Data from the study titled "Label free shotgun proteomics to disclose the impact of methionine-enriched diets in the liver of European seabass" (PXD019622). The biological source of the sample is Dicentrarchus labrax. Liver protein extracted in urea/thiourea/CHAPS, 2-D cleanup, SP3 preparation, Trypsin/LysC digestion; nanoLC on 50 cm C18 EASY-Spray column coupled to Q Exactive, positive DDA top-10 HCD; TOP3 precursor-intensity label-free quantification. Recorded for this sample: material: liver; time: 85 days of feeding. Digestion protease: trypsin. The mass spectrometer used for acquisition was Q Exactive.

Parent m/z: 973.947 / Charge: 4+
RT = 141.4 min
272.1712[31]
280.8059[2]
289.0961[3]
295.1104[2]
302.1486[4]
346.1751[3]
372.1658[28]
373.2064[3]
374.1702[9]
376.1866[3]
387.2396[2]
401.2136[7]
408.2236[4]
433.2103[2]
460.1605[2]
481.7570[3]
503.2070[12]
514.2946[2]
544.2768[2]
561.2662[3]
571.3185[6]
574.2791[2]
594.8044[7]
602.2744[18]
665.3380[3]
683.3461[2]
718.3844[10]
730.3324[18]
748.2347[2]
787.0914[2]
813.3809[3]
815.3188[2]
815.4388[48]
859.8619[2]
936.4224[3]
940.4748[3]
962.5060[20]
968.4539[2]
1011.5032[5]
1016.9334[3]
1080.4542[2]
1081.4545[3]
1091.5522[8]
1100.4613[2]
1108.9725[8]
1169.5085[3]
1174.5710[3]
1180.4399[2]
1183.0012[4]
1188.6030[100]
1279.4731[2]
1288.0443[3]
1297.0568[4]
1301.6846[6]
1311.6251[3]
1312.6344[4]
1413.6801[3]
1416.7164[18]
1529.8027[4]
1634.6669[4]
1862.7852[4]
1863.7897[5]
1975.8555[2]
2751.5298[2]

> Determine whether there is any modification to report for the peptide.
Yes. Modification entry: carbamidomethylation on C15 and carbamidomethylation on C17.

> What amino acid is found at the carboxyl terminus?
R = arginine.

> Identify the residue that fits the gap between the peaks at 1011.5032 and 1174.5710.
It works out to 163.0678, which fits tyrosine (Y) (residue mass 163.0633).

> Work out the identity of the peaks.
272.1712	y(2)
401.2136	y(3)
514.2946	y(4)
571.3185	y(5)
718.3844	y(6)
815.4388	y(7)
408.2236	y(7)++
962.5060	y(8)
481.7570	y(8)++
1091.5522	y(9)
1188.6030	y(10)
594.8044	y(10)++
1301.6846	y(11)
1416.7164	y(12)
1529.8027	y(13)
372.1658	b(3)
503.2070	b(4)
602.2744	b(5)
730.3324	b(6)
940.4748	b(8)
1011.5032	b(9)
1174.5710	b(10)
1311.6251	b(11)
936.4224	b(16)++
1080.4542	b(18)++
1108.9725	b(19)++
1100.4613	b(19)-NH3++
1288.0443	b(22)-NH3++
574.2791	a(5)
289.0961	int C(+57.02)Q
295.1104	int YM
302.1486	int PFG
374.1702	int PEF
376.1866	int FID
433.2103	int GFID
544.2768	int PFGLE
683.3461	int PLAYHT
748.2347	int PDC(+57.02)SC(+57.02)Q
1312.6344	b(11) isotope

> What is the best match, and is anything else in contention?
AHYMVQPLAYHTPDC(+57.02)SC(+57.02)QGFIDLPEFPFGLEPR
Probability correct: 90%

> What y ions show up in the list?
y2, y3, y4, y5, y6, y7, y8, y9, y10, y11, y12 and y13.

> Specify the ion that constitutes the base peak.
The identity of the m/z 1188.6030 peak is y(10): the last 10 residues (PEFPFGLEPR), charge 1+.

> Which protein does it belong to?
Hcy-binding domain-containing protein (A0A8C4IG31), residues 235 to 267 (other genes whose proteins hold it: 2).

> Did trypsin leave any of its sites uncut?
No, none.